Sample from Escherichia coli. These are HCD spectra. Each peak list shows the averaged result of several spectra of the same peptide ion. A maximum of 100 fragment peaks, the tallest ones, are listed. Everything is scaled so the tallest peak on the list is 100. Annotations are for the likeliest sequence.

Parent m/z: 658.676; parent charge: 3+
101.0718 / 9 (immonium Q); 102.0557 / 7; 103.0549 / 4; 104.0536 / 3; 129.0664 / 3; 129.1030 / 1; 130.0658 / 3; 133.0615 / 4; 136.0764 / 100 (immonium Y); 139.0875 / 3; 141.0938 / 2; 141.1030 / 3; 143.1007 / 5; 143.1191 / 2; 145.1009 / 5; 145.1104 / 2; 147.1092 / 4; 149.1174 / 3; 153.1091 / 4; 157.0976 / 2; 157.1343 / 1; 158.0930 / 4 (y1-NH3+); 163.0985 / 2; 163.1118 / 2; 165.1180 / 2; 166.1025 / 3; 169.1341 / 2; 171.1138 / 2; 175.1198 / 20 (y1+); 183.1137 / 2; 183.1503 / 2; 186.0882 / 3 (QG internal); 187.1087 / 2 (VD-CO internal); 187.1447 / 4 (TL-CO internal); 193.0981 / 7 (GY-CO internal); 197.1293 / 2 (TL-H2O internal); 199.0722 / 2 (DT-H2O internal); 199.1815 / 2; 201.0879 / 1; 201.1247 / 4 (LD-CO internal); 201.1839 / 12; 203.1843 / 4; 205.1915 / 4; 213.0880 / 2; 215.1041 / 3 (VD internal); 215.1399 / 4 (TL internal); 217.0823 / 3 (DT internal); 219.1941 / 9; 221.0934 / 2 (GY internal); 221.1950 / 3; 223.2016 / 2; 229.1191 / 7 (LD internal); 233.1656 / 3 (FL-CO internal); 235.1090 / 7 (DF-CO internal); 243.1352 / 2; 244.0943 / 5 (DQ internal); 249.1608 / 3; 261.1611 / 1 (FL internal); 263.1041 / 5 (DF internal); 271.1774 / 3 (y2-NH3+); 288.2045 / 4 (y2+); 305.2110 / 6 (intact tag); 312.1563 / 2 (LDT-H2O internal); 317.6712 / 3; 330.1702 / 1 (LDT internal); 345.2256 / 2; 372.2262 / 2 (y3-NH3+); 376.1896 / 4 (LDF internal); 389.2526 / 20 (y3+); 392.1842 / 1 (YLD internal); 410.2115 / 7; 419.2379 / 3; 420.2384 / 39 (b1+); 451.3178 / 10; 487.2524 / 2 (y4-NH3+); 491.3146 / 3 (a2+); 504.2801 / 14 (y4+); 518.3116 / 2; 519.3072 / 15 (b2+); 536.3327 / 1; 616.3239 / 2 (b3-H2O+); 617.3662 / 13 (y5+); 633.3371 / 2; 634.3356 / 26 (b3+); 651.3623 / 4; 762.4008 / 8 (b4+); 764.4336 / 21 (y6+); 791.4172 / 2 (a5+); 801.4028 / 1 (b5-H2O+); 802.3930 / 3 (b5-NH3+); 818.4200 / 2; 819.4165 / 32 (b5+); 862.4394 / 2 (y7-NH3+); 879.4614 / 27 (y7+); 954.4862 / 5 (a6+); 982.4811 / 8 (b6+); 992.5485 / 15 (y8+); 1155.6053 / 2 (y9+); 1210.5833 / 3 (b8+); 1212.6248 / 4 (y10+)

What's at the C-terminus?
R, arginine.

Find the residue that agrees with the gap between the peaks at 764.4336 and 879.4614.
The gap comes to 115.0278. The residue that fits is aspartate (D), residue mass 115.0269.

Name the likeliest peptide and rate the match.
* (itraq8)-DVDQGYLDFLDTLR, probability 99%

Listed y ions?
y1, y2, y3, y4, y5, y6, y7, y8, y9 and y10.

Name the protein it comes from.
Amidophosphoribosyltransferase (purF, P0AG16), residues 470 to 483.

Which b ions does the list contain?
b1, b2, b3, b4, b5, b6 and b8.

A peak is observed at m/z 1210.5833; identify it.
The peak at m/z 1210.5833 is the ion b8+, which here means the first 8 residues (DVDQGYLD), charge 1+.